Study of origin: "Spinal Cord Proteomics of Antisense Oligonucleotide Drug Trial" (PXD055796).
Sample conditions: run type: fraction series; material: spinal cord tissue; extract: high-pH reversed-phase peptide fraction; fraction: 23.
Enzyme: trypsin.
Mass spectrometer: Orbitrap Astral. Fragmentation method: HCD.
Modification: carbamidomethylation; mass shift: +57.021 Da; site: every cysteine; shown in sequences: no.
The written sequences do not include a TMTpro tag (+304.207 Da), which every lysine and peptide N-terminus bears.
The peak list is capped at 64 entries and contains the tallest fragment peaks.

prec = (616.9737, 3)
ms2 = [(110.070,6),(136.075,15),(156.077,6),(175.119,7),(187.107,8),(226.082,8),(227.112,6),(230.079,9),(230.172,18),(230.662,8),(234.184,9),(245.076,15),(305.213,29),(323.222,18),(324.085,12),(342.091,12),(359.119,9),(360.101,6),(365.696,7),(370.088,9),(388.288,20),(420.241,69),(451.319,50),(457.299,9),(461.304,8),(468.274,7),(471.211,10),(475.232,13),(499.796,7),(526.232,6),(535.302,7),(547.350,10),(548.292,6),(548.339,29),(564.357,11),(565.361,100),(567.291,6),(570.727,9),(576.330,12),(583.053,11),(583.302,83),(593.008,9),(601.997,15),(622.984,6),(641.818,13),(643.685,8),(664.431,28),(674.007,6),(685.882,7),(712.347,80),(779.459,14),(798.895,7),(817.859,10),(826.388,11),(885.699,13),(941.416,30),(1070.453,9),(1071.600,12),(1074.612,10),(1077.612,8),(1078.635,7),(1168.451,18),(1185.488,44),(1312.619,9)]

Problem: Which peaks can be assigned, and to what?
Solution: 451.319 y1 +K; 565.361 y2 +N; 664.431 y3 +V; 779.459 y4 +D; 420.241 b1 +D; 583.302 b2 +Y; 712.347 b3 +E; 826.388 b4 +N; 941.416 b5 +D; 1070.453 b6 +E; 1185.488 b7 +D; 547.350 y2-H2O; 548.339 y2-NH3; 1168.451 b7-NH3; 230.079 internal-ND; 245.076 internal-DE; 342.091 internal-DED-H2O; 359.119 internal-END; 360.101 internal-DED; 136.075 imm Y; 305.213 intact tag

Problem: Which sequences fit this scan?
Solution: DYENDEDVNK - very strong, 99%

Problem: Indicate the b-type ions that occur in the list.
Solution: b1, b2, b3, b4, b5, b6 and b7.